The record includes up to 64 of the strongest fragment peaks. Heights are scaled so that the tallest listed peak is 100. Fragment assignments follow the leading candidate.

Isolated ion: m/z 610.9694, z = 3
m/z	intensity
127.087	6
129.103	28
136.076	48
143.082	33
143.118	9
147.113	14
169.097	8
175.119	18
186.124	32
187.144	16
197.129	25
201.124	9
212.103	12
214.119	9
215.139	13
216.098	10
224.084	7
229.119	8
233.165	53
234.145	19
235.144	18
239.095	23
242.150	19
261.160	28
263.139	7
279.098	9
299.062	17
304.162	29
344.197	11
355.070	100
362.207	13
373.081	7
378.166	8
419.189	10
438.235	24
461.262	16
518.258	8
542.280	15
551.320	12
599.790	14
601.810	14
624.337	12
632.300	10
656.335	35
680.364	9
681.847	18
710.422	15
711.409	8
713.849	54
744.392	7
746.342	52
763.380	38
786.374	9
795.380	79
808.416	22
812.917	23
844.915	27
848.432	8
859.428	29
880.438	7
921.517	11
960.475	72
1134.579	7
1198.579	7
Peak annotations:
* 147.113 = y1 +K
* 234.145 = y2 +S
* 438.235 = y4 +GF
* 551.320 = y5 +I
* 680.364 = y6 +E
* 808.416 = y7 +Q
* 542.280 = y9++ +M(ox)K
* 1198.579 = y10 +D
* 599.790 = y10++
* 656.335 = y11++ +L
* 713.849 = y12++ +D
* 795.380 = y13++ +Y
* 844.915 = y14++ +V
* 880.438 = y15++ +A
* 143.082 = b2 +AA
* 242.150 = b3 +V
* 129.103 = y1-H2O
* 1134.579 = y10-CH4SO
* 624.337 = y11-CH4SO++
* 681.847 = y12-CH4SO++
* 763.380 = y13-CH4SO++
* 786.374 = y13-H2O++
* 812.917 = y14-CH4SO++
* 848.432 = y15-CH4SO++
* 378.166 = VYD internal
* 136.076 = imm. Y
Best candidate: AAVYDLDM(ox)KQEIGFSK, 99%
Molecular formula: C81H127N19O27S
Calculated monoisotopic mass: 1829.8870 Da
Mass error: -0.3 ppm
Intensity explained: 44%
Bond coverage: 13 of 15
Neutral mass: 1829.886 Da
Likely co-fragmented peptide: FLTLNNVDER, 2+, precursor 610.82. Ions: y1 175.119, b2 261.160, y2 304.162, b3 362.207, y3 419.189, y4 518.258, y5 632.300, y6 746.342, y7 859.428, y8 960.475

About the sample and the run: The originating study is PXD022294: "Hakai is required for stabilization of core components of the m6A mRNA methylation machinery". Derived from Drosophila melanogaster. Experimental condition: strain: S2R+; material: cells; genotype: control knockdown (lacZ dsRNA). The protein sample was treated with trypsin for digestion. Acquisition: HCD on Q Exactive Plus.